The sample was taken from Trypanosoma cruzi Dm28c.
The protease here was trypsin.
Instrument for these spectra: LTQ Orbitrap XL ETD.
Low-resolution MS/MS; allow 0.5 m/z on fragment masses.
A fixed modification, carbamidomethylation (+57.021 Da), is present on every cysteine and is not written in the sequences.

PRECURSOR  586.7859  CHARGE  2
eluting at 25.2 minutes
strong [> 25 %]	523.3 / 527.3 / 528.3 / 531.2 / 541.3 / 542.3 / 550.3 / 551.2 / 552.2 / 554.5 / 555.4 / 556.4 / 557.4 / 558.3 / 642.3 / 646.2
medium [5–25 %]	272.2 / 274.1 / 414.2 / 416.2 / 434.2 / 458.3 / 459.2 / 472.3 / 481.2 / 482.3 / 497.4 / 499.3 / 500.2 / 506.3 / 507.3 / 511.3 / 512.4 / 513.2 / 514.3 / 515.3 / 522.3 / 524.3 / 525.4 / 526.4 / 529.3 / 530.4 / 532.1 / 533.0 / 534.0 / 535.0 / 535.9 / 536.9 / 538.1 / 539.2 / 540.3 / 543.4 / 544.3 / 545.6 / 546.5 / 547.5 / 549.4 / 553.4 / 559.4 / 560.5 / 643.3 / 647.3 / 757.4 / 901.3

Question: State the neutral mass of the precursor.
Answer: With 1.00728 as the proton mass, (m/z − 1.00728) × 2 = 1171.557 Da.

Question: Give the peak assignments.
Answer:
y2 272.2
y4 414.2
y5 527.3
y6 642.3
y7 757.4
b4 416.2
b5 531.2
b6 646.2
b9 901.3
y5 isotope 528.3
b5 isotope 532.1
y6 isotope 643.3
b6 isotope 647.3

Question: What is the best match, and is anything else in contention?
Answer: SGRDDDIAAPR (secure)

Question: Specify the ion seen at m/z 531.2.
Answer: m/z 531.2 is b5: the first 5 residues (SGRDD), charge 1+.

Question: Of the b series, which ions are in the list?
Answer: b4, b5, b6 and b9.

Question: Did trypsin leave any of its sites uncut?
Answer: 1 missed: after R3.

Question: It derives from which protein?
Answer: Chromatin target of PRMT1 protein C-terminal domain-containing protein (C3747_113g95, A0A2V2WIQ6), residues 34 to 44; it is shared, with other genes numbering 2.